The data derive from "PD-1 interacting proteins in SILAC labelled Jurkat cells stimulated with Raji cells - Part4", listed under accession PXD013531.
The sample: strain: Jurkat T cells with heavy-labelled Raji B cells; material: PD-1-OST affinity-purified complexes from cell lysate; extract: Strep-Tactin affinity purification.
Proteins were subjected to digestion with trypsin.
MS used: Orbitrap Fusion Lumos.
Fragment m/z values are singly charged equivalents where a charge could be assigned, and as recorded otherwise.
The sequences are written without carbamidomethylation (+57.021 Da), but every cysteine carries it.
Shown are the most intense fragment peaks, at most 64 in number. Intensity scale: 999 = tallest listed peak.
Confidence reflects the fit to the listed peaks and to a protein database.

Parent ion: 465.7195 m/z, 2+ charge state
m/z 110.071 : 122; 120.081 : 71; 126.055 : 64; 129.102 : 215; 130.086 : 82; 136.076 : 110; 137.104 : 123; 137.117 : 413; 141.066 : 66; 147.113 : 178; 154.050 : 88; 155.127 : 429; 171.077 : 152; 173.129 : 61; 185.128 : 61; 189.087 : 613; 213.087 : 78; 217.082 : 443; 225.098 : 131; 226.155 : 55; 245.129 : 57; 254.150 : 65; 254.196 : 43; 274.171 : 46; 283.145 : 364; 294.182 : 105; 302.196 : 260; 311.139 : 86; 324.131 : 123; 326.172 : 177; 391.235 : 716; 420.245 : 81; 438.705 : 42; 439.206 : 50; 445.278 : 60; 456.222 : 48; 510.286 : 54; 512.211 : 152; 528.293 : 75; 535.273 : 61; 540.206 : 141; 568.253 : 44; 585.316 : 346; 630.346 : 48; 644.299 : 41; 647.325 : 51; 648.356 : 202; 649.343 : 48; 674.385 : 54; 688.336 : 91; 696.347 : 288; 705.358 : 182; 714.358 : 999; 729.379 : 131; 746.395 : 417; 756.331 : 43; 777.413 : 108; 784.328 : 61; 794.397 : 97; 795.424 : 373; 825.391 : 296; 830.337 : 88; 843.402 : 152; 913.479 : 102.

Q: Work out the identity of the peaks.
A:
mz,ion
110.071,H immonium
120.081,F immonium
129.102,y1-H2O
130.086,y1-NH3
147.113,y1
189.087,a2
217.082,b2
245.129,int PF
294.182,y2
324.131,int EGH
391.235,y3
439.206,int GHPF
510.286,y4-H2O
512.211,a5
528.293,y4
540.206,b5
585.316,y5
696.347,y6-H2O
714.358,y6
756.331,a7
784.328,b7
825.391,y7-H2O
843.402,y7

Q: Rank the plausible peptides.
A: SEEGHPFK (99%)

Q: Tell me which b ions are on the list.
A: b2, b5 and b7.

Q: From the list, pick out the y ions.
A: y1, y2, y3, y4, y5, y6 and y7.